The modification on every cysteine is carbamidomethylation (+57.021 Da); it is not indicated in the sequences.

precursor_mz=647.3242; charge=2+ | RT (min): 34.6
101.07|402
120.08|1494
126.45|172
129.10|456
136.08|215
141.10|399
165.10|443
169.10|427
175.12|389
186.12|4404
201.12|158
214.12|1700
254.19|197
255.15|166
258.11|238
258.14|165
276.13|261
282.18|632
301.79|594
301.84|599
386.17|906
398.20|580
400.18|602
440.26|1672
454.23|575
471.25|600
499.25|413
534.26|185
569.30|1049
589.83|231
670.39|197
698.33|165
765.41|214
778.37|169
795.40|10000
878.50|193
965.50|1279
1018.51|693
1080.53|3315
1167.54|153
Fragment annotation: 175.12 y1 +R, 440.26 y4 +PAP, 569.30 y5 +E, 795.40 y7 +PE, 398.20 y7++, 965.50 y9 +GL, 1080.53 y10 +D, 214.12 b2 +NV, 386.17 b4 +DG, 499.25 b5 +L, 255.15 y2-NH3, 778.37 y7-NH3, 186.12 a2, 471.25 a5, 141.10 int. PA-CO, 169.10 int. PA
Putative peptide: NVDGLPEEPAPR (firm, 99%)
PTMs: none; Theoretical neutral mass: 1292.6361 Da; Observed mass: 1292.634 Da; Peptide ends: one end was not made by the enzyme; Stretches of unproven order: N1-V2, P6-E7, P9-P11

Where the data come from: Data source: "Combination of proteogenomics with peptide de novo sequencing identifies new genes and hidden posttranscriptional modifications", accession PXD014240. The material is from Sordaria macrospora. Proteogenomics study refining the genome annotation of the model fungus Sordaria macrospora by combining database searches, six-frame translation and de novo peptide sequencing. Wild-type mycelium was grown in different media (BMM, CM, SWG) and for different times (2 to 7 days) to cover developmental and physiological states, including detection of A-to-I RNA editing events. The sample: strain: R19027 (wild type); genotype: wild type; genome: PRJNA391581; material: mycelium; time: 7 days; medium: BMM liquid medium; method: trypsin digestion, pH 8. The protein sample was treated with trypsin for digestion.